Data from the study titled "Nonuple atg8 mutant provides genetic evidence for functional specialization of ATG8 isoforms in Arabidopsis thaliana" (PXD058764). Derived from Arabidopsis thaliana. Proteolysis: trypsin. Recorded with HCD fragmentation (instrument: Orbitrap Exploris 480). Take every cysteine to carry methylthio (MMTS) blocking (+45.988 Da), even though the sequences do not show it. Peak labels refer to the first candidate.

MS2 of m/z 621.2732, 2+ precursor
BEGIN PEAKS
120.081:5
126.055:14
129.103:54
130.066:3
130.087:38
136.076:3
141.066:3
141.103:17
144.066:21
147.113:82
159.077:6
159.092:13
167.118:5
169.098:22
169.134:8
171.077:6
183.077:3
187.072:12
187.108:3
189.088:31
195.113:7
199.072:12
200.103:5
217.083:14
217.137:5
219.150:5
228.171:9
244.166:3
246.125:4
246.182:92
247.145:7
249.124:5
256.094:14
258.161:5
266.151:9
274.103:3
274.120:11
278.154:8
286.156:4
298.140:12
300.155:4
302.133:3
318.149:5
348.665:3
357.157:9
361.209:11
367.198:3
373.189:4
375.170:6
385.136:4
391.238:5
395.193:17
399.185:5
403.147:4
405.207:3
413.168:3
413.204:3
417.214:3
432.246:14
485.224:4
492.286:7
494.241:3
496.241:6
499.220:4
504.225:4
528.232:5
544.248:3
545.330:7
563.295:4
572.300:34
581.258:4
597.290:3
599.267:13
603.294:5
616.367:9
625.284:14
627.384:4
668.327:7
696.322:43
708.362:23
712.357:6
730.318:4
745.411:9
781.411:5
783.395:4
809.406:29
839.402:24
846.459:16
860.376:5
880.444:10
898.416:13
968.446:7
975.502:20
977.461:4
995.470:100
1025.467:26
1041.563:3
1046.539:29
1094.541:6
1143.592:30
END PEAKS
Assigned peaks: 147.113 [y1], 278.154 [y2], 391.238 [y3], 492.286 [y4], 708.362 [y6], 839.402 [y7], 968.446 [y8], 1025.467 [y9], 217.083 [b2], 274.103 [b3], 403.147 [b4], 129.103 [y1-H2O], 130.087 [y1-NH3], 199.072 [b2-H2O], 256.094 [b3-H2O], 385.136 [b4-H2O], 189.088 [a2]
Leading candidate: DTGEMSETLMK, confident
Modifications: none
Formula: C49H84N12O21S2
Monoisotopic mass: 1240.5315 Da
Mass error: +0.2 ppm
Share of listed intensity explained: 28%
Bond coverage: 8 of 10
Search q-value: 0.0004
Measured neutral mass: 1240.532 Da
Order taken from the database: D1-T2, S6-E7